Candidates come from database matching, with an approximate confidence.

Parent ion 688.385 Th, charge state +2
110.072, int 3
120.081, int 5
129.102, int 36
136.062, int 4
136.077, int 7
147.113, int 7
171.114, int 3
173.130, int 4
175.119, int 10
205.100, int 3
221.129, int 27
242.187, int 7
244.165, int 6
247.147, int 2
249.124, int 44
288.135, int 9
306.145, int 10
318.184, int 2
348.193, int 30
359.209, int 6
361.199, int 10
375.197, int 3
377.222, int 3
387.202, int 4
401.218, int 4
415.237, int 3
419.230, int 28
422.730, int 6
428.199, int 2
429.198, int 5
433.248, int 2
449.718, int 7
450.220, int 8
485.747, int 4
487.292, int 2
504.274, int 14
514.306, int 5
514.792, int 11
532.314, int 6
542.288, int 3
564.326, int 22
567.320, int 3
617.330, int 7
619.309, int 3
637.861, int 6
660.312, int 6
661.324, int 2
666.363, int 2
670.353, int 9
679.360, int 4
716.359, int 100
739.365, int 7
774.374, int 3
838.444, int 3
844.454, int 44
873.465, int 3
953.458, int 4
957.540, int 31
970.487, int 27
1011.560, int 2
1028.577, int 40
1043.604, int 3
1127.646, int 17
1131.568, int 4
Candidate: TFVALKPDTVER, almost certain, 99%
Mods: none | Elemental formula: C62H102N16O19 | Calculated monoisotopic mass: 1374.7507 Da | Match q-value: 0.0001 | Source protein: Nucleoside diphosphate kinase (ndk, Q6M0I7) | Residues: 4-15 | Protein's organism: Methanococcus maripaludis | Neutral mass: 1374.755 Da | Order not shown by the fragments: T9-E11
Labelled peaks:
110.072, int 3 [none]
120.081, int 5 [immonium F]
129.102, int 36 [none]
136.062, int 4 [none]
136.077, int 7 [none]
147.113, int 7 [none]
171.114, int 3 [internal-VA]
173.130, int 4 [none]
175.119, int 10 [y1]
205.100, int 3 [none]
221.129, int 27 [a2]
242.187, int 7 [internal-LK]
244.165, int 6 [none]
247.147, int 2 [internal-FV]
249.124, int 44 [b2]
288.135, int 9 [none]
306.145, int 10 [none]
318.184, int 2 [internal-FVA]
348.193, int 30 [b3]
359.209, int 6 [none]
361.199, int 10 [none]
375.197, int 3 [none]
377.222, int 3 [none]
387.202, int 4 [none]
401.218, int 4 [b4-H2O]
415.237, int 3 [none]
419.230, int 28 [b4]
422.730, int 6 [y7 2+]
428.199, int 2 [none]
429.198, int 5 [none]
433.248, int 2 [none]
449.718, int 7 [none]
450.220, int 8 [none]
485.747, int 4 [none]
487.292, int 2 [none]
504.274, int 14 [y4]
514.306, int 5 [b5-H2O]
514.792, int 11 [y9 2+]
532.314, int 6 [b5]
542.288, int 3 [none]
564.326, int 22 [y10 2+]
567.320, int 3 [none]
617.330, int 7 [none]
619.309, int 3 [y5]
637.861, int 6 [y11 2+]
660.312, int 6 [none]
661.324, int 2 [none]
666.363, int 2 [none]
670.353, int 9 [none]
679.360, int 4 [none]
716.359, int 100 [y6]
739.365, int 7 [none]
774.374, int 3 [none]
838.444, int 3 [none]
844.454, int 44 [y7]
873.465, int 3 [none]
953.458, int 4 [none]
957.540, int 31 [y8]
970.487, int 27 [none]
1011.560, int 2 [none]
1028.577, int 40 [y9]
1043.604, int 3 [none]
1127.646, int 17 [y10]
1131.568, int 4 [none]

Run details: Species in the dataset: Nitratidesulfovibrio vulgaris str. Hildenborough and Methanococcus maripaludis S2. Protein cleavage by trypsin. Tandem mass spectra were obtained on Orbitrap Exploris 480 by means of HCD fragmentation.